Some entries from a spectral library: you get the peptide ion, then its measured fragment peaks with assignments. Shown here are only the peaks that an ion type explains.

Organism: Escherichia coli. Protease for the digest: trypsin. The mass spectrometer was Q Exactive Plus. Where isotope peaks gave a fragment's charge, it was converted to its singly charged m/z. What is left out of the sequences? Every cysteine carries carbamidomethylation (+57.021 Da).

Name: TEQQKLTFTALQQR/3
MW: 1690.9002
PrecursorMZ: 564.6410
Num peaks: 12
120.081 76 immonium F
175.119 24 y1
203.102 75 a2
213.085 8 b2-H2O
215.138 9 int. LT
231.097 24 b2
431.235 55 y3
544.318 83 y4
615.359 86 y5
716.404 100 y6
722.900 43 y12-NH3^2+
863.472 12 y7
Conf.: 99%